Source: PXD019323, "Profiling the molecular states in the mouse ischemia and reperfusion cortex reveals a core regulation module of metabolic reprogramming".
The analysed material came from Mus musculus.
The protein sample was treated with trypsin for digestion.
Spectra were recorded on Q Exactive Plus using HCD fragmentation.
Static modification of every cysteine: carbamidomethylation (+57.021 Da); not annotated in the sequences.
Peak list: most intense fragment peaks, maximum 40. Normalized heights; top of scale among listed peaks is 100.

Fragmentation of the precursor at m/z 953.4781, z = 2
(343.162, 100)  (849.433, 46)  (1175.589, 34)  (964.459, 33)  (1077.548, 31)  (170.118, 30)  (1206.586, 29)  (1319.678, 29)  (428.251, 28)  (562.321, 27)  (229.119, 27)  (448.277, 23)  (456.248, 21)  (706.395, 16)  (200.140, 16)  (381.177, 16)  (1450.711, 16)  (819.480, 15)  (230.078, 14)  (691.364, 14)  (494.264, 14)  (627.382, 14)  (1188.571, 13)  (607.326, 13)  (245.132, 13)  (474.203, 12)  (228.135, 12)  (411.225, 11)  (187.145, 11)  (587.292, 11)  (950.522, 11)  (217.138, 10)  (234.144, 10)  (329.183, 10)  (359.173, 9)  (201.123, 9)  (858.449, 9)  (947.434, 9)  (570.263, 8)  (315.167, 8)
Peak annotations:
  234.144 y2 +SK
  448.277 y3 +K[hydroxyisobutyryl]
  562.321 y4 +N
  691.364 y5 +E
  849.433 y7 +GT
  964.459 y8 +D
  1077.548 y9 +L
  1206.586 y10 +E
  1319.678 y11 +L
  1450.711 y12 +M
  229.119 b2 +LD
  343.162 b3 +N
  456.248 b4 +L
  587.292 b5 +M
  947.434 y8-NH3
  1188.571 y10-H2O
  570.263 b5-NH3
  201.123 a2
  315.167 a3
  428.251 a4
  200.140 internal-NL-CO
  217.138 internal-LM-CO
  228.135 internal-NL
  230.078 internal-DN
  245.132 internal-LM
  329.183 internal-NK[hydroxyisobutyryl]
  359.173 internal-NLM
  474.203 internal-DNLM
Candidate sequences: {"LDNLMLELDGTENK[hydroxyisobutyryl]SK": "90%"}
Modifications: hydroxyisobutyrylation on K14; Chemical formula: C80H136N20O31S; Theoretical neutral mass: 1904.9401 Da; Mass error: +0.8 ppm; Cleavages seen: 12 of 15; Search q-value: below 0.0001; From protein: Gamma-enolase (Eno2, P17183); Position in protein: 90-105; Measured neutral mass: 1904.942 Da